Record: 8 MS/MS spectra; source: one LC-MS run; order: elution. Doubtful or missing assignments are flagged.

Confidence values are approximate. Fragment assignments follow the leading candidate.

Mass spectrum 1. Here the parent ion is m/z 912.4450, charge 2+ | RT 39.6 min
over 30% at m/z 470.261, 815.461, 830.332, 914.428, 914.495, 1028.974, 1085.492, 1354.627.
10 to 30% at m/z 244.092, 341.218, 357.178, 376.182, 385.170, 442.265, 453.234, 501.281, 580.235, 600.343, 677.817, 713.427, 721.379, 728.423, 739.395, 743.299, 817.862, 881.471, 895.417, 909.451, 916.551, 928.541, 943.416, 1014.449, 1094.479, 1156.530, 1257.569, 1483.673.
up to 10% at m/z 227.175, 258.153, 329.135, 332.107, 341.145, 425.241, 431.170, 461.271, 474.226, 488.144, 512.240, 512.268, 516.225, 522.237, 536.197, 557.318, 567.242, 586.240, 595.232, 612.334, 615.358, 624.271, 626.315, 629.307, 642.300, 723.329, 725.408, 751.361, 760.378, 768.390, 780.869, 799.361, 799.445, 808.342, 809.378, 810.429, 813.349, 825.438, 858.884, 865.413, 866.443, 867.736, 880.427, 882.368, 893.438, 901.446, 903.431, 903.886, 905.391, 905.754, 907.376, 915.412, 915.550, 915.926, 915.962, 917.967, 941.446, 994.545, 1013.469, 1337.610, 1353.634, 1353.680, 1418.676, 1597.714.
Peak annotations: b2 at 227.175, int(NEP) at 341.145, b3 at 341.218, int(INE) at 357.178, y3 at 376.182, a4 at 442.265, b4-NH3 at 453.234, b4 at 470.261, y5 at 580.235, y13++ at 677.817, b7-H2O at 721.379, b7 at 739.395, y6 at 743.299, y15++ at 799.361, b8 at 810.429, y7 at 830.332, b9 at 881.471, p-H2O++ at 903.431, y8 at 943.416, b10 at 994.545, y9 at 1014.449, y10 at 1085.492, y11 at 1156.530, y12 at 1257.569, y13-NH3 at 1337.610, y13 at 1354.627, y14 at 1483.673, y15 at 1597.714
Best hit: IINEPTAAALSYGM(+15.99)NN(+0.98)K
Reliability: favoured
Also possible: IINEPTAAALSYGM(+15.99)N(+0.98)NK (outside chance)
These differ only in where the modification sits.
Measured neutral mass: 1822.875 Da

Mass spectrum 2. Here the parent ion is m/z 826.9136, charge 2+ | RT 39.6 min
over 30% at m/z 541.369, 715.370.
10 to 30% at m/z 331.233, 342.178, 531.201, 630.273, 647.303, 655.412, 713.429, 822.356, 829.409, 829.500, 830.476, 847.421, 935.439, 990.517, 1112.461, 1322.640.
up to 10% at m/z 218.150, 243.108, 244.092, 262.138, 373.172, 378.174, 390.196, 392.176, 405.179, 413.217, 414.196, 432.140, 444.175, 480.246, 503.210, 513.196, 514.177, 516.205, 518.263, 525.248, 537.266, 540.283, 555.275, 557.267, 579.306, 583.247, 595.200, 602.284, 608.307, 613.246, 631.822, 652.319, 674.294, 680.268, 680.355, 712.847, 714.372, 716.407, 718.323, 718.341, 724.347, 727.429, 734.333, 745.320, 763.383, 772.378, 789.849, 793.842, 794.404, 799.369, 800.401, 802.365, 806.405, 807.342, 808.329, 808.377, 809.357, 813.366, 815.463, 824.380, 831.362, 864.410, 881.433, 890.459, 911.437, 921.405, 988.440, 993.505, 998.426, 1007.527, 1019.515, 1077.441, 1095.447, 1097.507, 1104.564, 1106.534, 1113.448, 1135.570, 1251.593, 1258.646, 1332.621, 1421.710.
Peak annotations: y2 at 218.150, y3 at 331.233, b3 at 405.179, b4 at 518.263, y5 at 541.369, b5-NH3 at 630.273, b5 at 647.303, y6 at 655.412, b12++ at 718.341, b6 at 734.333, y7 at 806.405, b7-H2O at 829.409, b7 at 847.421, b8 at 998.426, b9 at 1112.461, y10 at 1135.570
Best hit: M(+15.99)KELESIC(+47.98)NPIIAK
Reliability: probable
Elemental formula: C69H121N17O25S2; Calculated mass: 1651.8161 Da; Explained intensity: 33%; Measured neutral mass: 1651.813 Da; Stretches of unproven order: M1-E3, P10-I11, A13-K14

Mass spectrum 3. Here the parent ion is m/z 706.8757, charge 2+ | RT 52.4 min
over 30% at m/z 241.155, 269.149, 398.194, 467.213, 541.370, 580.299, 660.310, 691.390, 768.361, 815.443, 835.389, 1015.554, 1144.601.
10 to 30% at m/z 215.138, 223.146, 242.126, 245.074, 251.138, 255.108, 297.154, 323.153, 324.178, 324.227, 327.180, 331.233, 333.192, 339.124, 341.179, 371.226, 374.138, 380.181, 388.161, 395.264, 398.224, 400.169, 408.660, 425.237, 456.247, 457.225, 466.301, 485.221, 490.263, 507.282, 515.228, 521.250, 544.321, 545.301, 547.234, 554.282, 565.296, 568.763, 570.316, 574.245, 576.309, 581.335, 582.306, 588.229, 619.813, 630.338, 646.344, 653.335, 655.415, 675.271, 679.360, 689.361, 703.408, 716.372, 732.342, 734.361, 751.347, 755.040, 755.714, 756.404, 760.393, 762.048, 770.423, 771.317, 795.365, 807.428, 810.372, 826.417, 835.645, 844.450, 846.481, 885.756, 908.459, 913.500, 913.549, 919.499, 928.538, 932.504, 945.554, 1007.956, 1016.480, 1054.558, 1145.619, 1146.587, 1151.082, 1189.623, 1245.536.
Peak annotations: a2 at 241.155, b2-H2O at 251.138, b2 at 269.149, int(PII) at 324.227, y3 at 331.233, b3-H2O at 380.181, int(PIIA) at 395.264, b3 at 398.194, y8-NH3++ at 456.247, b4-H2O at 467.213, b4 at 485.221, y5 at 541.370, b5-H2O at 580.299, y6 at 655.415, y7 at 815.443, y8 at 928.538, y9 at 1015.554, y10 at 1144.601
Best hit: (+26.02)-ELESIC(+57.02)NPIIAK
Reliability: probable
Calculated mass: 1411.7381 Da; Explained intensity: 33%; Measured neutral mass: 1411.737 Da; Stretches of unproven order: E1-L2, P8-I9, I10-K12

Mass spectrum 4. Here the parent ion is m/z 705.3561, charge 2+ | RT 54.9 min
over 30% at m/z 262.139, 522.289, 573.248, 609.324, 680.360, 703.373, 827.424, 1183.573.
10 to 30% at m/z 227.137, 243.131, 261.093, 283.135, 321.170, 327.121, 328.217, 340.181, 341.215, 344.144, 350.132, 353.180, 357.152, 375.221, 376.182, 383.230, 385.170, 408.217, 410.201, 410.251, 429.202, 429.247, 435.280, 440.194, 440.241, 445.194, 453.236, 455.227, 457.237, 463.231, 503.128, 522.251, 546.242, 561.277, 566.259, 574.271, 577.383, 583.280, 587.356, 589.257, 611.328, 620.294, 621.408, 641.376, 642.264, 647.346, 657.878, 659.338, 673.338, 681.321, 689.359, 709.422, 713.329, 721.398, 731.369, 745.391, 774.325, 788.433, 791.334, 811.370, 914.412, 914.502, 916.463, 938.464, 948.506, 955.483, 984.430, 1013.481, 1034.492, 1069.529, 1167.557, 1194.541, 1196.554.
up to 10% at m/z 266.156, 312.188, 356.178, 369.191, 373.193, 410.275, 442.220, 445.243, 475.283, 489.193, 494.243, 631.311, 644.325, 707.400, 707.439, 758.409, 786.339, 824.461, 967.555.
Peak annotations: b2 at 227.137, y2 at 262.139, int(NNQ) at 357.152, y3 at 375.221, int(FID) at 376.182, b4 at 455.227, y4 at 522.289, b5-NH3 at 566.259, b5 at 583.280, y5 at 609.324, y6 at 680.360, b6-NH3 at 713.329, y7 at 827.424, y8-NH3 at 938.464, y8 at 955.483, y9 at 1069.529, y10 at 1183.573
Best hit: (+26.02)-SLNNQFASFIDK
Reliability: favoured
Measured neutral mass: 1408.698 Da

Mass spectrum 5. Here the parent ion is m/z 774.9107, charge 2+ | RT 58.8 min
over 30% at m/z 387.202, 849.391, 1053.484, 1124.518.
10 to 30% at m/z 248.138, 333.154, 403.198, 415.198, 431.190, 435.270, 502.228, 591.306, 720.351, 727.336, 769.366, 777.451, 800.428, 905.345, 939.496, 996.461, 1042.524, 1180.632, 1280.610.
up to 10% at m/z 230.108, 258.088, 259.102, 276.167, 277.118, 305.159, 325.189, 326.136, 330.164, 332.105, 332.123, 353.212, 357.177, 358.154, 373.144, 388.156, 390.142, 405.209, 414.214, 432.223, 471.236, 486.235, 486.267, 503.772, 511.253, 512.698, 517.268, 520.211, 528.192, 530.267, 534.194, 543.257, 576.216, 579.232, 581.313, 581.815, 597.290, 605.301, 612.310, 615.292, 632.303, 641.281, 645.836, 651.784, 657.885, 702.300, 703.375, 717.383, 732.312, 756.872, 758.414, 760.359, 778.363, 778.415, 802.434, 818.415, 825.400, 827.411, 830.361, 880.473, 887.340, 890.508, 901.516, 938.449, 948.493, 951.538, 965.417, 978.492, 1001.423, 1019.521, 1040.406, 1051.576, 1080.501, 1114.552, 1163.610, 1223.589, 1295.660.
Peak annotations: none
Best hit: no reliable match
Measured neutral mass: 1547.807 Da

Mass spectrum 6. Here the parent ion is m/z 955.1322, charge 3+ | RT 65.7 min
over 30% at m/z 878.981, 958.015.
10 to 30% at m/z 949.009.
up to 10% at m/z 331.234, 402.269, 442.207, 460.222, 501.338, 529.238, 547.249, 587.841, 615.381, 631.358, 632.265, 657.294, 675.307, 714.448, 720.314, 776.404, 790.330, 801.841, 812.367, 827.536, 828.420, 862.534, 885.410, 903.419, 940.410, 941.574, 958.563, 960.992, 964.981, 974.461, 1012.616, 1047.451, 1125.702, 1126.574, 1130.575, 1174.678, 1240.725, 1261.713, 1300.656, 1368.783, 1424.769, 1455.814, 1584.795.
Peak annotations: y11++ at 587.841, y12++ at 631.358, y8 at 862.534, b9 at 940.410, y11 at 1174.678, y12 at 1261.713, y13 at 1424.769
Best hit: APNGDAWVEAN(+0.98)GQQYSPSQIGAFILTK
Reliability: uncertain
Also possible: APN(+0.98)GDAWVEANGQQYSPSQIGAFILTK (outside chance)
These differ only in where the modification sits.
Measured neutral mass: 2862.375 Da

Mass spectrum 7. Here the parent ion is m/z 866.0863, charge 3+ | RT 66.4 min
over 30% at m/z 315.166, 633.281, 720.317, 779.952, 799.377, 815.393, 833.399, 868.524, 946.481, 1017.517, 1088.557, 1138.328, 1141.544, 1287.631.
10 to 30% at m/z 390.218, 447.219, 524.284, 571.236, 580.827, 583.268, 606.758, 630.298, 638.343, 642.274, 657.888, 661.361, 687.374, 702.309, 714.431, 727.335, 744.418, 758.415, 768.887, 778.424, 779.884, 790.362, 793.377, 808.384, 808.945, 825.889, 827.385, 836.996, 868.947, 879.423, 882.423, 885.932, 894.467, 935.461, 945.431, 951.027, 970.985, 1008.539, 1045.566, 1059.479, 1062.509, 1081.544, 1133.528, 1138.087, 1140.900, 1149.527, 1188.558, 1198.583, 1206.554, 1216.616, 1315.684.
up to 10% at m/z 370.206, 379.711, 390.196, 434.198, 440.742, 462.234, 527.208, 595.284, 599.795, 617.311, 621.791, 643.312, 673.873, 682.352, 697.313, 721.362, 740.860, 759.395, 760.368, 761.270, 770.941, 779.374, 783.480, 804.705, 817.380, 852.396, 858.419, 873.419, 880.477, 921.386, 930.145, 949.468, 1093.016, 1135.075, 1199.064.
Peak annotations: none
Best hit: unassigned
Measured neutral mass: 2595.237 Da

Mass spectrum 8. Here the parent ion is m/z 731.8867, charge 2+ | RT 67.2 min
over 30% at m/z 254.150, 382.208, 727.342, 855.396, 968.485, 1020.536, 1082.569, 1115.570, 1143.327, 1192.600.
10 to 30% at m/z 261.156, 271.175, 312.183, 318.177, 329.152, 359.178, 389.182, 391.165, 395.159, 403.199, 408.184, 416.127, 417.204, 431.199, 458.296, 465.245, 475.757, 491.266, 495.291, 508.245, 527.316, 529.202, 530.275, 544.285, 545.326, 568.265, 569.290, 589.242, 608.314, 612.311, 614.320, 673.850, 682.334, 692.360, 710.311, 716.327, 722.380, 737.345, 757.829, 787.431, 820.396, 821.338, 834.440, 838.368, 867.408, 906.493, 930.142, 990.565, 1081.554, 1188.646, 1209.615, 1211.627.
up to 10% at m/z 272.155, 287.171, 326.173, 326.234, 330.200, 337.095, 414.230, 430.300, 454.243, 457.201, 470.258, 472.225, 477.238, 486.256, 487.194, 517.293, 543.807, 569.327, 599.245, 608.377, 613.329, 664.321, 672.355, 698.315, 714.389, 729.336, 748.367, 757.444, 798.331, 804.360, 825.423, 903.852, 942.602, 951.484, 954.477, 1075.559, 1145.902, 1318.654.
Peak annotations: b2 at 254.150, y3 at 318.177, b3 at 382.208, y4 at 465.245, int(LLQD) at 470.258, b4 at 495.291, b5 at 608.377, y5 at 612.311, y6-NH3 at 710.311, y6 at 727.342, b7-NH3 at 834.440, y7-NH3 at 838.368, y7 at 855.396, y8 at 968.485, y9 at 1081.554, y10-NH3 at 1192.600, y10 at 1209.615
Best hit: (+26.02)-VQQLLQDFFNGK
Reliability: probable
Calculated mass: 1461.7616 Da; Explained intensity: 34%; Measured neutral mass: 1461.759 Da; Stretches of unproven order: V1-Q2, N10-K12

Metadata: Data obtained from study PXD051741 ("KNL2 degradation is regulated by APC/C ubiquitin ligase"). Biological source: Arabidopsis thaliana. Recorded for this sample: extract: IgG bead affinity purification, in-gel tryptic digest. The protease used was trypsin. The mass spectrometer used for acquisition was maXis.